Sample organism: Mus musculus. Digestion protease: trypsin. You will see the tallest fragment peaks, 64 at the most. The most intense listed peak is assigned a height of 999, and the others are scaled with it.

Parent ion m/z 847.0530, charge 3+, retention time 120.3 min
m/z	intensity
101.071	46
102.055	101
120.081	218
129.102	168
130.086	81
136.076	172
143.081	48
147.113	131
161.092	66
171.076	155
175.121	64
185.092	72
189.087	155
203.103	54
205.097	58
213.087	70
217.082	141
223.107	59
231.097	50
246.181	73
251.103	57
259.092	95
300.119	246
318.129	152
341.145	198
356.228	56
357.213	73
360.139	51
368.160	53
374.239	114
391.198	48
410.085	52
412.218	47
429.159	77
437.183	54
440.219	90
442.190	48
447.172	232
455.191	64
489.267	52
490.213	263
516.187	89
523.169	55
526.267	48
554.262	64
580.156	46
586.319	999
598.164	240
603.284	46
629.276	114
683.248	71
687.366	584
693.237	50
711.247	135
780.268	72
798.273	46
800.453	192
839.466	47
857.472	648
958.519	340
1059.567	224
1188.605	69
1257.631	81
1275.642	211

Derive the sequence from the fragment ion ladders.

Precursor at m/z 847.0530 and 3+, hence neutral mass 2538.137 Da.

The y ladder begins at 19.018 (water plus a proton) and is read from the C-terminus:
y1 147.113: +128.095 = K
y2 246.181: +99.068 = V
y3 374.239: +128.058 = Q
y4 489.267: +115.028 = D
y5 586.319: +97.052 = P
y6 687.366: +101.047 = T
y7 800.453: +113.087 = L/I
y8 857.472: +57.019 = G
y9 958.519: +101.047 = T
y10 1059.567: +101.048 = T
y11 1188.605: +129.038 = E
y12 1275.642: +87.037 = S
Mass difference, last y ion to MH+: 1263.50 = residues not identified by this step

b ladder from the N-terminus, baseline proton = 1.007:
b2 189.087: +188.080 = possibly G + M, or S + T (order not shown)
b3 318.129: +129.042 = E
b4 447.172: +129.043 = E
b5 598.164: +150.992 = C(+47.98)
b6 711.247: +113.083 = L/I

The complement of y 1275.642 lies 553.26 from b 711.247: residues not identified by this step

From these steps alone: [188.080]EEC[+47.9847]L[553.26]SETTGLTPDQVK. Leu and Ile weigh the same, so both are written L.

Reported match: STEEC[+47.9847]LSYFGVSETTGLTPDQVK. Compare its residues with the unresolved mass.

ST accounts for the 188.080 gap (calc. 188.080).
SYFGV accounts for the 553.26 gap (calc. 553.254).
The whole peptide comes to 2538.132 Da, against 2538.137 measured.

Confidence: 90%
Assignments:
- 586.319: y5
- 857.472: y8
- 687.366: y6
- 958.519: y9
- 300.119: b3-H2O
- 598.164: b5
- 447.172: b4
- 1059.567: y10
- 120.081: imm. F
- 1275.642: y12
- 341.145: internal-PDQ
- 800.453: y7
- 136.076: imm. Y
- 129.102: y1-H2O
- 189.087: b2
- 171.076: b2-H2O
- 318.129: b3
- 217.082: internal-SE
- 711.247: b6
- 147.113: y1
- 374.239: y3
- 102.055: imm. E
- 259.092: internal-EE
- 1257.631: y12-H2O
- 130.086: y1-NH3
- 429.159: b4-H2O
- 357.213: y3-NH3
- 246.181: y2
- 780.268: b7-H2O
- 185.092: internal-PD-CO
- 213.087: internal-PD
- 1188.605: y11
- 161.092: a2
- 455.191: internal-SYFG
- 223.107: internal-SY-CO
- 205.097: internal-FG
- 251.103: internal-SY
- 356.228: y3-H2O
- 523.169: internal-EEC[+47.9847]L
- 203.103: internal-TT
- 368.160: internal-YFG
- 410.085: internal-EEC[+47.9847]
- 489.267: y4
- 360.139: internal-TEE
- 693.237: b6-H2O
- 231.097: internal-TE
- 391.198: internal-FGVS
- 442.190: internal-TPDQ
- 839.466: y8-H2O
- 101.071: imm. Q
- 580.156: b5-H2O